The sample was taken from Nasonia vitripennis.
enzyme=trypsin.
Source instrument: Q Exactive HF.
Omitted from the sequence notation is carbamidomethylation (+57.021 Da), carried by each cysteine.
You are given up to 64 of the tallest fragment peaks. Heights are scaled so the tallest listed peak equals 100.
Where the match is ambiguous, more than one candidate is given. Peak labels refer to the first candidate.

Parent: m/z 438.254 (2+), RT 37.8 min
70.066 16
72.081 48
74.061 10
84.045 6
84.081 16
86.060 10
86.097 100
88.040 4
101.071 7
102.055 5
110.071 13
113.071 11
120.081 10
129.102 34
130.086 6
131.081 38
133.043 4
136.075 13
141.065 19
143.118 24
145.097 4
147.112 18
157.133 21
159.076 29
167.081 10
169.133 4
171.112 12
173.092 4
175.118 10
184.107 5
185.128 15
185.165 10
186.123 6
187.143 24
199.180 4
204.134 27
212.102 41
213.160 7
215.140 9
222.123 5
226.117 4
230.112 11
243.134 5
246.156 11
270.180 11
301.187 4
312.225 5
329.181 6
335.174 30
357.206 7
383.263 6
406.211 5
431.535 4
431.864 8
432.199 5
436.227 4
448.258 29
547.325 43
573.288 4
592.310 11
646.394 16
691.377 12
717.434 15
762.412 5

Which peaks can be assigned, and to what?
{"imm. L/I": 86.097, "imm. V": 72.081, "y5": 547.325, "b3-H2O": 212.102, "a2": 131.081, "y1-H2O": 129.102, "y3": 335.174, "b2": 159.076, "y4": 448.258, "y2": 204.134, "AV-CO internal": 143.118, "b2-H2O": 141.065, "y1": 147.112, "y6": 646.394, "imm. K-NH3": 84.081, "y7": 717.434, "AV internal": 171.112, "b3": 230.112, "AVV internal": 270.180, "VL-CO internal": 185.165, "imm. T": 74.061, "VL internal": 213.160, "y1-NH3": 130.086, "b4": 329.181, "y2-H2O": 186.123, "AVVL internal": 383.263, "VVL internal": 312.225, "a4": 301.187, "TA-CO internal": 145.097, "TA internal": 173.092}

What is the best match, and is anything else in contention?
- GTAVVLMGK, probability 99%

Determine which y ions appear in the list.
y1, y2, y3, y4, y5, y6 and y7.